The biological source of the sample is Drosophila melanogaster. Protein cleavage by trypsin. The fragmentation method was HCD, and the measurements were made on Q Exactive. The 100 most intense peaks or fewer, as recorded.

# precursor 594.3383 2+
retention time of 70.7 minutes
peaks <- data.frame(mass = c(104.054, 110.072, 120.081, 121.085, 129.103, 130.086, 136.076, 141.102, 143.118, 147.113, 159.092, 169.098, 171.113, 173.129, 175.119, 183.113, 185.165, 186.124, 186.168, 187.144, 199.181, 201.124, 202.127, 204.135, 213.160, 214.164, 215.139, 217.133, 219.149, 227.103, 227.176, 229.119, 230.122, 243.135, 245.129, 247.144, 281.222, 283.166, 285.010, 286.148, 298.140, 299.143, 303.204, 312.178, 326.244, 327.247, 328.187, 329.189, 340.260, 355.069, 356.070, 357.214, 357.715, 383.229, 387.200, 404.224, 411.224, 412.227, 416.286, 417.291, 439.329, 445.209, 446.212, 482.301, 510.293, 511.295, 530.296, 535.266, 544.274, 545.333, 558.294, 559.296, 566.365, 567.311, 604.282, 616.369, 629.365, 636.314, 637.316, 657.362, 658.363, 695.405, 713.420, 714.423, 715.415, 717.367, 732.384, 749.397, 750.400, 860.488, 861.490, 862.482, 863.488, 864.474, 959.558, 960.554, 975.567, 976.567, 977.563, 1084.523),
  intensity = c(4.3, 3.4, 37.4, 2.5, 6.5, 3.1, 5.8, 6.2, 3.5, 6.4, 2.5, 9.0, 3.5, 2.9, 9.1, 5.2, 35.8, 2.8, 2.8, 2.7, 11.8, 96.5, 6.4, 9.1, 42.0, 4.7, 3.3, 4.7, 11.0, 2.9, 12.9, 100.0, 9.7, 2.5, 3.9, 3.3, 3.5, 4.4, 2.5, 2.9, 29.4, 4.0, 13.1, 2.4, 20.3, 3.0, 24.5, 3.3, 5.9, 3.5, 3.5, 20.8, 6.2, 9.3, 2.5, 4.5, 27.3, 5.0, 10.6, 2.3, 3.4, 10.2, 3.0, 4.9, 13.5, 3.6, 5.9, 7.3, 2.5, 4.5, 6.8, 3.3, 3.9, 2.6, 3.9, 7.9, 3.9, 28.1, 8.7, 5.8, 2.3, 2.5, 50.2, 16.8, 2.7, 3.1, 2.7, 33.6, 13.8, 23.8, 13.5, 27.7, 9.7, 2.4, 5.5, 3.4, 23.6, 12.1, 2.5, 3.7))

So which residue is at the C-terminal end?
K, that is, lysine.

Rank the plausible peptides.
* DLVFPAEIVGK: 99%

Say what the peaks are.
147.113 y1, 204.135 y2, 303.204 y3, 416.286 y4, 545.333 y5, 616.369 y6, 713.420 y7, 357.214 y7 2+, 860.488 y8, 959.558 y9, 229.119 b2, 328.187 b3, 129.103 y1-H2O, 130.086 y1-NH3, 186.124 y2-H2O, 695.405 y7-H2O, 201.124 a2, 141.102 internal PA-CO, 169.098 internal PA, 185.165 internal LV-CO, 213.160 internal LV, 215.139 internal EI-CO, 217.133 internal FP-CO, 219.149 internal VF-CO, 243.135 internal EI, 245.129 internal FP, 247.144 internal VF, 298.140 internal PAE, 411.224 internal PAEI, 445.209 internal FPAE, 510.293 internal PAEIV, 567.311 internal PAEIVG, 120.081 Imm-F, 121.085 Imm-F iso1, 186.168 internal LV-CO iso1, 202.127 a2 iso1, 214.164 internal LV iso1, 230.122 b2 iso1, 299.143 internal PAE iso1, 329.189 b3 iso1, 357.715 y7 2+ iso1, 412.227 internal PAEI iso1, 417.291 y4 iso1, 446.212 internal FPAE iso1, 511.295 internal PAEIV iso1, 714.423 y7 iso1, 861.490 y8 iso1, 960.554 y9 iso1

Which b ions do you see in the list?
b2 and b3.

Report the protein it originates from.
Small ribosomal subunit protein eS7 (RpS7, Q9VA91), residues 130 to 140; the same sequence is also encoded elsewhere (other genes: 1).

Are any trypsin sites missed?
Zero missed sites.

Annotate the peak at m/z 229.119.
m/z 229.119 is b2: the first 2 residues (DL), charge 1+.